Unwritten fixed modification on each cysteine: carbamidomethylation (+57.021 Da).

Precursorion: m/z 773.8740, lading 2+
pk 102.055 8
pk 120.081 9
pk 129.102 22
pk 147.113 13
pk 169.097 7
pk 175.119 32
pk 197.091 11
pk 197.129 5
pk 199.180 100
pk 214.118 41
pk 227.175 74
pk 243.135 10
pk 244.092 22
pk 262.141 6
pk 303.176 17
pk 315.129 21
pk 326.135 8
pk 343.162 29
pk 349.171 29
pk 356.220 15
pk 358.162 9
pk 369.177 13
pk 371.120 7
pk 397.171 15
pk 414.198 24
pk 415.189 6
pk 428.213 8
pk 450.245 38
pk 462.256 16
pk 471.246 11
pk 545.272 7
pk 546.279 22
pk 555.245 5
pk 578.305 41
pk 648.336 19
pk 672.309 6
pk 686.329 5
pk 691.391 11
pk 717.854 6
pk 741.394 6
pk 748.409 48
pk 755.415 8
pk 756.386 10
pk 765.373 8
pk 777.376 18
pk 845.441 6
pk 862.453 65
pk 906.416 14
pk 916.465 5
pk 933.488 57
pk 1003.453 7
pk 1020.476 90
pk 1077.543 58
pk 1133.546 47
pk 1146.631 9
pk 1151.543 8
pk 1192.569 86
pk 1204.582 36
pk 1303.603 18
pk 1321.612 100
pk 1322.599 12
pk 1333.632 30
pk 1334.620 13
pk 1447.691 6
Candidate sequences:
1. VNEAINEEWISDK 99%
Mods: none
Chemical formula: C67H103N17O25
Calculated mass: 1545.7311 Da
Mass error: +1.5 ppm
Share of listed intensity explained: 27%
Backbone bonds with an ion: 10 of 12
Peak assignments:
ion	m/z
imm. E	102.055
y(1)-H2O	129.102
y(1)	147.113
b(2)-NH3	197.091
b(2)	214.118
y(2)	262.141
int. NEA	315.129
b(3)-NH3	326.135
b(3)	343.162
y(3)	349.171
b(4)-NH3	397.171
b(4)	414.198
int. NEAI	428.213
y(4)	462.256
y(5)	648.336
y(6)	777.376
y(7)	906.416
y(9)	1133.546
y(10)	1204.582
y(11)	1333.632
Another precursor seems to contribute: LLEDGSANGLQFQR/2 at m/z 774.40, with y(1) 175.119, b(2) 227.175, y(2) 303.176, b(3) 356.220, y(3) 450.245, b(4) 471.246, y(4) 578.305, y(5) 691.391, y(6) 748.409, y(7) 862.453, y(8) 933.488, y(10) 1077.543, y(11) 1192.569, y(12) 1321.612

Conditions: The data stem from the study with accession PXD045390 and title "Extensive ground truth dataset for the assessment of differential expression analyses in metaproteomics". Enzyme used for proteolysis: trypsin. MS2 spectra: HCD, acquired on Orbitrap Exploris 480.